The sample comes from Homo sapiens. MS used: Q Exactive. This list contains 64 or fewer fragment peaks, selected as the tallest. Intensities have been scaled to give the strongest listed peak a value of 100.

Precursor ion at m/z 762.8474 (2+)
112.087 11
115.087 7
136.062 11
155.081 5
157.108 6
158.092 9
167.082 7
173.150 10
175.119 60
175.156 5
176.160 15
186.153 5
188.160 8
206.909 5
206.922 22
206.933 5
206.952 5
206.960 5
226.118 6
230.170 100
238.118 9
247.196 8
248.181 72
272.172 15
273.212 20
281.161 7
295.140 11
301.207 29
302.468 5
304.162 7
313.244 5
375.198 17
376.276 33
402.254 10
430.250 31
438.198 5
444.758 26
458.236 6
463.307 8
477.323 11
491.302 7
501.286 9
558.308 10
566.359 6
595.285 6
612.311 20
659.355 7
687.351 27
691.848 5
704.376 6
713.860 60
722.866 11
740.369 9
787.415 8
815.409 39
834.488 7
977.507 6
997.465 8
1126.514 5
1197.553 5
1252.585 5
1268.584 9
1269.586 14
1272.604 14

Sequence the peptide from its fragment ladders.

A neutral mass of 1523.680 Da follows from the precursor at m/z 762.8474 with charge 2+.

In the y series, reading runs from the C-terminus and begins at water plus a proton (19.018):
y1 175.119: +156.101 = R
y2 304.162: +129.043 = E
y3 375.198: +71.036 = A
How far from the last y ion to MH+? 1149.49 = a gap of unknown composition

The b ladder begins at 1.007 (a proton) and is read from the N-terminus:
b1 301.207: +300.200 = A with the terminal +229.16
b2 430.250: +129.043 = E
b3 501.286: +71.036 = A
b4 558.308: +57.022 = G
b5 687.351: +129.043 = E
b6 815.409: +128.058 = Q

Across the two ladders, b 815.409 to the complement of y 375.198: 335.09 = a gap of unknown composition

That gives [TMT6plex]-AEAGEQ[335.09]AER; these steps do not settle the rest.

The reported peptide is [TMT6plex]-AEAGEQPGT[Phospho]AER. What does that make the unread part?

335.09 = PGT[Phospho] (calculated 335.088)
Calculated mass 1523.682 Da; observed 1523.680 Da.

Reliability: firm
Ions assigned: 112.09 -> imm R-NH3 | 155.08 -> PG internal | 157.11 -> y1-H2O | 158.09 -> y1-NH3 | 175.12 -> y1 | 226.12 -> QP internal | 230.17 -> cleaved tag | 273.21 -> a1 | 301.21 -> b1 | 304.16 -> y2 | 375.20 -> y3 | 402.25 -> a2 | 430.25 -> b2 | 458.24 -> y4-H3PO4 | 501.29 -> b3 | 558.31 -> b4 | 612.31 -> y6-H3PO4 | 659.36 -> a5 | 687.35 -> b5 | 713.86 -> precursor-H3PO4++ | 740.37 -> y7-H3PO4 | 787.42 -> a6 | 815.41 -> b6 | 997.47 -> y10-H3PO4 | 1126.51 -> y11-H3PO4